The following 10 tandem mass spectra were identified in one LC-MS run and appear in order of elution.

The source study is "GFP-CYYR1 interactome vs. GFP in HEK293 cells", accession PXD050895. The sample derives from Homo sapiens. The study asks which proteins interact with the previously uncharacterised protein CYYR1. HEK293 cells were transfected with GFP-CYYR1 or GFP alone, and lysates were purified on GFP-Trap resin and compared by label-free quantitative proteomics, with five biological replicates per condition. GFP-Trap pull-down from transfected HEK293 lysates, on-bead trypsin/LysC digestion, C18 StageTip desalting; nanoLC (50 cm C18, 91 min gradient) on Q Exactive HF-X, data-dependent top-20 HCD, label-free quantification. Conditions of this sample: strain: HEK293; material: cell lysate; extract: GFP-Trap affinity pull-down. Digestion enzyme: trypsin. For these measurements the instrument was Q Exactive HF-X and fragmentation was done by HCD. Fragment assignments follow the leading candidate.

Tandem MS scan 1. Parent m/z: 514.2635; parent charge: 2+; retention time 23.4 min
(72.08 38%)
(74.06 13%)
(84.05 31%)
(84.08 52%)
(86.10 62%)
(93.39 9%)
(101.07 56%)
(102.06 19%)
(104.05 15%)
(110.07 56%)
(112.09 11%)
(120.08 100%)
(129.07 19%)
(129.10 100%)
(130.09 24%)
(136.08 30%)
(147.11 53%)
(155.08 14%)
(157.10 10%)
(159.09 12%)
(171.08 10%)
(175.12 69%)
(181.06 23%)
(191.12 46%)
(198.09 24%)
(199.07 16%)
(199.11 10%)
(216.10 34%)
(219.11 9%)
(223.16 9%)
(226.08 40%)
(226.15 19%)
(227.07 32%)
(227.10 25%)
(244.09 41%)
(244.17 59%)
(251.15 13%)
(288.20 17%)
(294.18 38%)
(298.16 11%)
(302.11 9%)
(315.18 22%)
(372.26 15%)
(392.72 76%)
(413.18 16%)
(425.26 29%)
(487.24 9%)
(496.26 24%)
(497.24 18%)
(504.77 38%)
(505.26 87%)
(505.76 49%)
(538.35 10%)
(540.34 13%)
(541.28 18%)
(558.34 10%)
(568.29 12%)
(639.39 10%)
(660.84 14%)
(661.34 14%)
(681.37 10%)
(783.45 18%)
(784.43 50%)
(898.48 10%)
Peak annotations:
147.11,y1
244.17,y2
372.26,y3
558.34,y4
784.43,y6
392.72,y6(2+)
244.09,b2
129.10,y1-H2O
130.09,y1-NH3
226.15,y2-H2O
226.08,b2-H2O
227.07,b2-NH3
101.07,a1
216.10,a2
505.26,precursor-H2O(2+)
505.76,precursor-NH3(2+)
413.18,internal PEW
541.28,internal PEWK
84.05,immonium E-H2O
84.08,immonium K-NH3
102.06,immonium E
159.09,immonium W
Candidate peptides:
#1 QDPEWKPK 99%

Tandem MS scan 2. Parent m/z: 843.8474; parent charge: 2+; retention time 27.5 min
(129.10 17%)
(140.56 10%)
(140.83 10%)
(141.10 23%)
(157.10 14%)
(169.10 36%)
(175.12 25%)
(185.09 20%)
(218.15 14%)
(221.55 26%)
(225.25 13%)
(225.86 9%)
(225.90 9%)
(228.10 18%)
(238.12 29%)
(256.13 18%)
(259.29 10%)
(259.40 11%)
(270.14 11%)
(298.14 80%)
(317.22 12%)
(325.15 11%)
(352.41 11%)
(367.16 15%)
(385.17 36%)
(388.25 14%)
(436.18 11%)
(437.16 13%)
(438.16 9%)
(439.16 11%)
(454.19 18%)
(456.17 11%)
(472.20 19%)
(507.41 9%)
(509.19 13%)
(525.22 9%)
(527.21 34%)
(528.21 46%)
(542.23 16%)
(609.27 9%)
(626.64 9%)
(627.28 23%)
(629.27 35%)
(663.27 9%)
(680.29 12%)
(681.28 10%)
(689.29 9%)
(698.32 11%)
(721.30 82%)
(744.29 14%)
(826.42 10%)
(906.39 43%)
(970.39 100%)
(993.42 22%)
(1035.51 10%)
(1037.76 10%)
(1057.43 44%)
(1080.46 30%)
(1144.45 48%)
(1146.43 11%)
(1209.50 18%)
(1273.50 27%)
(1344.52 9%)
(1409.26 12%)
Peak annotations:
175.12,y1
542.23,y4
629.27,y5
744.29,y6
970.39,y8
1057.43,y9
1144.45,y10
1273.50,y11
1344.52,y12
721.30,y13(2+)
680.29,y6-CH4SO
906.39,y8-CH4SO
993.42,y9-CH4SO
1080.46,y10-CH4SO
1209.50,y11-CH4SO
689.29,y13-CH4SO(2+)
228.10,b3-H2O
325.15,b4-H2O
525.22,b6-H2O
238.12,internal SPA-H2O
256.13,internal SPA
298.14,internal PAE
385.17,internal SPAE
472.20,internal PAESS
Candidate peptides:
#1 ASSPAESSPEDSGYM[Oxidation]R 99%

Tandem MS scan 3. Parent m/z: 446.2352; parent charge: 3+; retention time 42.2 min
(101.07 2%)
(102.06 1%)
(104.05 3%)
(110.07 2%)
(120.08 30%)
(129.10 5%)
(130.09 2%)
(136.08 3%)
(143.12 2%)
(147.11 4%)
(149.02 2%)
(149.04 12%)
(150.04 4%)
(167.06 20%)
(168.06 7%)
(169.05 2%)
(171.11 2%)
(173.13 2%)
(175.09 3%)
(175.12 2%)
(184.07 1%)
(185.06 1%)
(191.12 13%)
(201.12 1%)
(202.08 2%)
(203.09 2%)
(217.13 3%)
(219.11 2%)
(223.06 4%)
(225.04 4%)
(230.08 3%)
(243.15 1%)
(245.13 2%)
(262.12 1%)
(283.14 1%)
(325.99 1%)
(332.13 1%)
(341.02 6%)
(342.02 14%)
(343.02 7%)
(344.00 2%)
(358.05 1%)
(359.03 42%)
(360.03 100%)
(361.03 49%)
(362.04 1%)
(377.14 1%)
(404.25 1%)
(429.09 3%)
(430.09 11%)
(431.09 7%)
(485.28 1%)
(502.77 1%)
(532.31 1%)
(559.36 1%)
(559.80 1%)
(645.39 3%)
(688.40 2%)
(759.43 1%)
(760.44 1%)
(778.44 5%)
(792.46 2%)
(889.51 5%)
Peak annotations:
147.11,y1
404.25,y3
532.31,y4
645.39,y5
792.46,y6
889.51,y7
502.77,y8(2+)
559.80,y9(2+)
219.11,b2
129.10,y1-H2O
130.09,y1-NH3
191.12,a2
101.07,immonium Q
102.06,immonium E
120.08,immonium F
Candidate peptides:
#1 AFNDPFIQKEK 99%

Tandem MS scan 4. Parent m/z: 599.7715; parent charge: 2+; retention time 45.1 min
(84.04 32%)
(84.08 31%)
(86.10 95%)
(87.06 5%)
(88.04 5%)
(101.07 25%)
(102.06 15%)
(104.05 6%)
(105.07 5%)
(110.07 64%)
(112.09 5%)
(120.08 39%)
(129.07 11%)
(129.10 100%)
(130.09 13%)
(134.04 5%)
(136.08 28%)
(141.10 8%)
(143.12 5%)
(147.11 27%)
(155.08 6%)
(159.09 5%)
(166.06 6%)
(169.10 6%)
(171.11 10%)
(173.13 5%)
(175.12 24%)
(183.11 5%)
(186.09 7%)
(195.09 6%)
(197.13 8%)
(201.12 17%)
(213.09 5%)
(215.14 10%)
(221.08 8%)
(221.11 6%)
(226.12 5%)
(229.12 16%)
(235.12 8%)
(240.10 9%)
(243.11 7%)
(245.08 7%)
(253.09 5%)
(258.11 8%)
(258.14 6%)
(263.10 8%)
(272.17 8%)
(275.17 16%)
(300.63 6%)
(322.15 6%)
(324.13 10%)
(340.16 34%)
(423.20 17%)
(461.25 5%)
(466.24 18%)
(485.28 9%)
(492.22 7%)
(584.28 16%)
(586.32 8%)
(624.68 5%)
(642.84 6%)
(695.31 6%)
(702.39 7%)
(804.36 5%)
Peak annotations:
243.11,y2
340.16,y3
584.28,y5
229.12,b2
88.04,y1-H2O
322.15,y3-H2O
695.31,y6-H2O
201.12,a2
84.04,immonium E-H2O
86.10,immonium L/I
101.07,immonium Q
102.06,immonium E
110.07,immonium H
120.08,immonium F
Candidate peptides:
#1 LDEQEPFPHS 90%

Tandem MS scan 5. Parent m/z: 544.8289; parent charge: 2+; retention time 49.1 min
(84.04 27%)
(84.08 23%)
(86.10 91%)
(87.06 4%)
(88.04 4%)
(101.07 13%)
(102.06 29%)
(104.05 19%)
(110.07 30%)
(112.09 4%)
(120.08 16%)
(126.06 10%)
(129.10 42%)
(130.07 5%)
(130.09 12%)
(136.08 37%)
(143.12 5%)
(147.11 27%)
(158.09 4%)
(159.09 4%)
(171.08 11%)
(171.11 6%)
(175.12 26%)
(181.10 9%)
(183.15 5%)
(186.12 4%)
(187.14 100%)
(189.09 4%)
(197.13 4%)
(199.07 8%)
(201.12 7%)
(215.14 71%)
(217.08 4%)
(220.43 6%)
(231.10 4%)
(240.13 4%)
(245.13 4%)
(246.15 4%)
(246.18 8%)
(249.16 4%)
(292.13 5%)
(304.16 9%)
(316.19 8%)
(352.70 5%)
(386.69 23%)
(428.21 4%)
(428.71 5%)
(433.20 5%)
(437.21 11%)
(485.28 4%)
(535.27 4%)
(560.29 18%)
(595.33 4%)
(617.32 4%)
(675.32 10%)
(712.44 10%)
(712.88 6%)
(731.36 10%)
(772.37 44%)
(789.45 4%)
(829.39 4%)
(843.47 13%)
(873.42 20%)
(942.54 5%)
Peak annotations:
147.11,y1
246.18,y2
712.44,b6
843.47,b7
942.54,b8
129.10,y1-H2O
130.09,y1-NH3
84.04,immonium E-H2O
84.08,immonium K-NH3
86.10,immonium L/I
102.06,immonium E
104.05,immonium M
112.09,immonium R-NH3
Candidate peptides:
#1 REILSLMVK 90%

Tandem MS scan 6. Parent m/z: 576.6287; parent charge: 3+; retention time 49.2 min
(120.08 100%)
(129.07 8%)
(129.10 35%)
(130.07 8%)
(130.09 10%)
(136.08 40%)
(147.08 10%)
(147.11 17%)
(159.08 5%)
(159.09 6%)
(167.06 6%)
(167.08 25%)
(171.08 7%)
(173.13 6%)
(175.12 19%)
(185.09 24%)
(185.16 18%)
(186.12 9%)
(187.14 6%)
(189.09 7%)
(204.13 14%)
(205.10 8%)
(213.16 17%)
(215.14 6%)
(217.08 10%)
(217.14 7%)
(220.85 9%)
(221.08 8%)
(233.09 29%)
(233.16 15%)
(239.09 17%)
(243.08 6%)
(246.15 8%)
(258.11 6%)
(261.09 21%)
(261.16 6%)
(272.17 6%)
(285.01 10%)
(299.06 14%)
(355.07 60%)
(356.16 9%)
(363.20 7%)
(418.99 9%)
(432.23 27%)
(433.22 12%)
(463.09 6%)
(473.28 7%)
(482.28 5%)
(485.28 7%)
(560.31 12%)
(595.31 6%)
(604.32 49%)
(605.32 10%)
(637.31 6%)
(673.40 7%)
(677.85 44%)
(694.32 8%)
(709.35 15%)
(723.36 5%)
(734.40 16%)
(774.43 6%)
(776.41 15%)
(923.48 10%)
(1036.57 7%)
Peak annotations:
147.11,y1
204.13,y2
432.23,y4
723.36,y7
604.32,y12(2+)
677.85,y13(2+)
734.40,y14(2+)
261.09,b2
129.10,y1-H2O
130.09,y1-NH3
186.12,y2-H2O
595.31,y12-H2O(2+)
243.08,b2-H2O
356.16,b3-H2O
233.09,a2
120.08,immonium F
Candidate peptides:
#1 EMLFGSLARPGHPMGK 90%

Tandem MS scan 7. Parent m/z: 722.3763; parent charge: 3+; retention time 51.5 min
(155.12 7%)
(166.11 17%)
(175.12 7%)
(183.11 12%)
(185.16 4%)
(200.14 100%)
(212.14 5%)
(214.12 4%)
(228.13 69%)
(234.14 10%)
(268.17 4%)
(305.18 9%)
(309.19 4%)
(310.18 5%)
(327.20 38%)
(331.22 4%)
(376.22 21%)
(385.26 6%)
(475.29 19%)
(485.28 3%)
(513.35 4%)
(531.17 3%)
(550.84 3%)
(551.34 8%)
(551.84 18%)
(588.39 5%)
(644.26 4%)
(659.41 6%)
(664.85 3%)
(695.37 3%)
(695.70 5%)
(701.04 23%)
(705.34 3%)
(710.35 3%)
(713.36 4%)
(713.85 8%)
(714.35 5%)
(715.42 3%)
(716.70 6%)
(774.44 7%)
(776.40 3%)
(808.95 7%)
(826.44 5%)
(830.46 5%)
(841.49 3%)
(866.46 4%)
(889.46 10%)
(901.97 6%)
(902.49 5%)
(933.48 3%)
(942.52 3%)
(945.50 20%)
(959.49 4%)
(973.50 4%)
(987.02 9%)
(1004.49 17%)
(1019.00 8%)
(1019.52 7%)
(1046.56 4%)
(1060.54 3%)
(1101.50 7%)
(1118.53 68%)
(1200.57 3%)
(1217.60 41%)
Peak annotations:
175.12,y1
331.22,y2
166.11,y2(2+)
808.95,y13(2+)
866.46,y14(2+)
901.97,y15(2+)
945.50,y16(2+)
1019.00,y17(2+)
987.02,y17-CH4SO(2+)
212.14,b2-CH4SO
701.04,precursor-CH4SO(3+)
716.70,precursor-NH3(3+)
Candidate peptides:
#1 KM[Oxidation]SADNQLQVIFITNDRR 90%

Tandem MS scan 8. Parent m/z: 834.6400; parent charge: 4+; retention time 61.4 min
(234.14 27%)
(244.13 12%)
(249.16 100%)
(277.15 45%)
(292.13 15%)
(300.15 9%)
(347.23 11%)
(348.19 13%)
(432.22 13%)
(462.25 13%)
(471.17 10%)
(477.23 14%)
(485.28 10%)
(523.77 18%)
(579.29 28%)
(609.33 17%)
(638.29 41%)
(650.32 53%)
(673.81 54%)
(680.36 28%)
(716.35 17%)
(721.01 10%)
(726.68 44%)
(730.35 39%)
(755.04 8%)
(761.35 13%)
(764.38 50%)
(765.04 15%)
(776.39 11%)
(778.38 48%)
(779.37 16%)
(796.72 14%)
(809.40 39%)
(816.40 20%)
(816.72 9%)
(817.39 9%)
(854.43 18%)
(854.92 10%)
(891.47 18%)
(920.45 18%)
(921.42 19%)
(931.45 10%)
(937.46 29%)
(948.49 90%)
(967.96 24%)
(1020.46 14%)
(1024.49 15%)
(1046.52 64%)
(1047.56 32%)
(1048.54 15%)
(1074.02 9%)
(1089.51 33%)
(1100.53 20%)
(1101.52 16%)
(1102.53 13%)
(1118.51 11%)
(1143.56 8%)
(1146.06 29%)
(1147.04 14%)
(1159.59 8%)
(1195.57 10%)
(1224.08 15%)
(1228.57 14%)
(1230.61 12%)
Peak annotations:
234.14,y2
347.23,y3
462.25,y4
609.33,y5
680.36,y6
809.40,y7
937.46,y8
1100.53,y9
1228.57,y11
1020.46,y28(3+)
277.15,b2
348.19,b3
477.23,b4
1118.51,b21(2+)
920.45,y8-NH3
249.16,a2
292.13,internal GAY
300.15,internal AEV
Candidate peptides:
#1 YLAEVACGDDRKQTIDNSQGAYQEAFDISK 90%

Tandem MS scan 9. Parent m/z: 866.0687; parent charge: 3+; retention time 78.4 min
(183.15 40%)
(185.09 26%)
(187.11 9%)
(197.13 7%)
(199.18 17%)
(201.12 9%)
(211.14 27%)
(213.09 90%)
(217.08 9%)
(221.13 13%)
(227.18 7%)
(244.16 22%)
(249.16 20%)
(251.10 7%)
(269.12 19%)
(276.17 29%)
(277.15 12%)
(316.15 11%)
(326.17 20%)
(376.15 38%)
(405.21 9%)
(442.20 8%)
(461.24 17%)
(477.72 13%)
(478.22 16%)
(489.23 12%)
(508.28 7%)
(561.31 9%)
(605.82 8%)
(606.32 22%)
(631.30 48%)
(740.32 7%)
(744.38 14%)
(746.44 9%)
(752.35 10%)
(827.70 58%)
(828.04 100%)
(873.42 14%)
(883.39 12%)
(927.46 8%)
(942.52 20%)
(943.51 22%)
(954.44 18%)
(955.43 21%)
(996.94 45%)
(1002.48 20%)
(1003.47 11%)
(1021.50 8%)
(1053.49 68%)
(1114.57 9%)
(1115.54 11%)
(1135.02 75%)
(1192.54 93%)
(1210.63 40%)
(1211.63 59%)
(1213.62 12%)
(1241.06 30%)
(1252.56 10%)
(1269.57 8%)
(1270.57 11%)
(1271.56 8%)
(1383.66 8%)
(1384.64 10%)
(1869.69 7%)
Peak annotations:
276.17,y2
405.21,y3
631.30,y5
316.15,y5(2+)
744.38,y6
873.42,y7
1002.48,y8
1115.54,y9
211.14,b2
326.17,b3
489.23,b4
183.15,a2
461.24,a4
Candidate peptides:
#1 LPDYICPRCESGFIEELPEETR 90%
Probably mixed in: HGLEVSEMAVSELPGNPNAVWTVR (3+, m/z 864.77): y4 561.31, b7 752.35, b8 883.39, y8 942.52, y11 1210.63, b12 1269.57

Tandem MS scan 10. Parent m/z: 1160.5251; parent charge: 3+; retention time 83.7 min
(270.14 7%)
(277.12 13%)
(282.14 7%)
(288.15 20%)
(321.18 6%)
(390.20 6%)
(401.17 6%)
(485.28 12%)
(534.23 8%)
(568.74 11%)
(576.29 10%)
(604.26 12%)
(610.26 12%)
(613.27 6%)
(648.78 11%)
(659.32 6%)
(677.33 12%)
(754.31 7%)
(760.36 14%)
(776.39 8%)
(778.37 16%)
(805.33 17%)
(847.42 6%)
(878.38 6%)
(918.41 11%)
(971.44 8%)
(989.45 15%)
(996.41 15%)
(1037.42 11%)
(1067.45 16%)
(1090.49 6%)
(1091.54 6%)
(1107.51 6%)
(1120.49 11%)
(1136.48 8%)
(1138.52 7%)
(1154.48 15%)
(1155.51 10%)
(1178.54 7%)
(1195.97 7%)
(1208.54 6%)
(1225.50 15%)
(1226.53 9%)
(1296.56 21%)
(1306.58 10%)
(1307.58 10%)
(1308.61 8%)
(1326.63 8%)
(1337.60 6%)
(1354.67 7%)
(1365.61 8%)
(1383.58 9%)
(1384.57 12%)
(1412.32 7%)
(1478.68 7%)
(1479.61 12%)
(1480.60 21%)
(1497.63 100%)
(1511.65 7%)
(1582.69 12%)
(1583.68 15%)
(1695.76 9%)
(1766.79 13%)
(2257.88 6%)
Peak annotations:
288.15,y3
610.26,b5
754.31,b7
996.41,b10
1067.45,b11
534.23,b11(2+)
1154.48,b12
1225.50,b13
613.27,b13(2+)
1296.56,b14
648.78,b14(2+)
1383.58,b15
1497.63,b16
270.14,y3-H2O
989.45,y10-H2O
1090.49,y11-H2O
1136.48,b12-H2O
568.74,b12-H2O(2+)
604.26,b13-H2O(2+)
1479.61,b16-H2O
1480.60,b16-NH3
277.12,internal FE
282.14,internal PPS
390.20,internal FEL
401.17,internal PTSD
677.33,internal PPSFFT
Candidate peptides:
#1 HSQEQGSGGQASAASNPPSFFTTPTSDGAFELAPT 90%